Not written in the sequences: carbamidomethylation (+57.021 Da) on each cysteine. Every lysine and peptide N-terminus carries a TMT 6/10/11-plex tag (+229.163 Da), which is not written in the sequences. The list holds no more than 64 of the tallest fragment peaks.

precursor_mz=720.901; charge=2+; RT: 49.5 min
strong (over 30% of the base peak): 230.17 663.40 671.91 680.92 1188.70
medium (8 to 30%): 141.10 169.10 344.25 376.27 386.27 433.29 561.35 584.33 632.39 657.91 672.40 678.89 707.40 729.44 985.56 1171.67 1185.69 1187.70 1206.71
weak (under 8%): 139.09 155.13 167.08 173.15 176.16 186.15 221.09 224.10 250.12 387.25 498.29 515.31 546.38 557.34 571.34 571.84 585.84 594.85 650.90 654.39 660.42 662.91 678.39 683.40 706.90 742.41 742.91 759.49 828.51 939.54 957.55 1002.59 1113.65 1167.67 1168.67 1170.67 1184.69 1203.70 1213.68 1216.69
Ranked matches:
- RES[Phospho]VNLGK: 0.99
Theoretical neutral mass: 1439.7903 Da | Backbone bonds with an ion: 7 of 7 | Protein: Proliferation marker protein Ki-67 (MKI67, P46013) | Residues: 372-379 | Protein's organism: Homo sapiens | Observed mass: 1439.787 Da | Residues whose order the peaks leave open: none
Ions assigned:
230.17 → whole tag
376.27 → y1
386.27 → b1
433.29 → y2
498.29 → b2-NH3
515.31 → b2
546.38 → y3
584.33 → b3-H3PO4
660.42 → y4
671.91 → precursor-H3PO4++
683.40 → b4-H3PO4
759.49 → y5
828.51 → y6-H3PO4
957.55 → y7-H3PO4

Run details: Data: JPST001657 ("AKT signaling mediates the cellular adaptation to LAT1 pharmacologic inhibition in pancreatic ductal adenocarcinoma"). Sample from Homo sapiens. Protease used: trypsin. The data come from Q Exactive.